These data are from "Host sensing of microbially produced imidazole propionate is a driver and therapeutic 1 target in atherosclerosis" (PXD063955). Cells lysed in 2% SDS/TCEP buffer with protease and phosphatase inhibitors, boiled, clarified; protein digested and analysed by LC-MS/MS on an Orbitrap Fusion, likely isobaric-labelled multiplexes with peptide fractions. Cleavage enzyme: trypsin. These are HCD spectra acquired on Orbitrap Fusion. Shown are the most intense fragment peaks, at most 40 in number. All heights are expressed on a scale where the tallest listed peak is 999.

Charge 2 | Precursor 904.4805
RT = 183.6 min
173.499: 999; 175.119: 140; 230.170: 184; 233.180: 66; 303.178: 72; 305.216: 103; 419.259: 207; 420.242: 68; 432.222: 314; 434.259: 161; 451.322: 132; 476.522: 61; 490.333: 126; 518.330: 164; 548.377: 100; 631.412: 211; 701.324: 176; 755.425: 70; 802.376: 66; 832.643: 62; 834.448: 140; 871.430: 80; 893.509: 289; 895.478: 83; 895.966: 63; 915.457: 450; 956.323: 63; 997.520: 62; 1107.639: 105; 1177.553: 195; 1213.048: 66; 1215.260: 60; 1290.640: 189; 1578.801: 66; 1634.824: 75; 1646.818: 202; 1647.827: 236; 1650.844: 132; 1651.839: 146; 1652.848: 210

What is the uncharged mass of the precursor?
Taking the proton mass 1.00728 off the m/z and then multiplying by 2 gives 1806.946 Da.

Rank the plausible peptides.
[+304.2071]-NVIFDITPGDEAGR
Confidence in the match: confident
Lower-ranked matches: none close

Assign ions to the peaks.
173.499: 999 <n/a>; 175.119: 140 <y1>; 230.170: 184 <n/a>; 233.180: 66 <n/a>; 303.178: 72 <y3>; 305.216: 103 <tag ion>; 419.259: 207 <b1>; 420.242: 68 <n/a>; 432.222: 314 <y4>; 434.259: 161 <n/a>; 451.322: 132 <n/a>; 476.522: 61 <n/a>; 490.333: 126 <a2>; 518.330: 164 <b2>; 548.377: 100 <n/a>; 631.412: 211 <b3>; 701.324: 176 <y7>; 755.425: 70 <n/a>; 802.376: 66 <y8>; 832.643: 62 <n/a>; 834.448: 140 <n/a>; 871.430: 80 <n/a>; 893.509: 289 <b5>; 895.478: 83 <precursor-H2O++>; 895.966: 63 <precursor-NH3++>; 915.457: 450 <y9>; 956.323: 63 <n/a>; 997.520: 62 <n/a>; 1107.639: 105 <b7>; 1177.553: 195 <y11>; 1213.048: 66 <n/a>; 1215.260: 60 <n/a>; 1290.640: 189 <y12>; 1578.801: 66 <n/a>; 1634.824: 75 <n/a>; 1646.818: 202 <n/a>; 1647.827: 236 <n/a>; 1650.844: 132 <n/a>; 1651.839: 146 <n/a>; 1652.848: 210 <n/a>

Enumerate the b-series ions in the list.
b1, b2, b3, b5 and b7.

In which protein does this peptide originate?
IQ motif containing GTPase activating protein 3 (Iqgap3, F8VQ29), residues 1562 to 1575.

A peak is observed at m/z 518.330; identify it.
m/z 518.330 is labelled b2, which refers to the first 2 residues (NV), charge 1+.

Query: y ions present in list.
y1, y3, y4, y7, y8, y9, y11 and y12.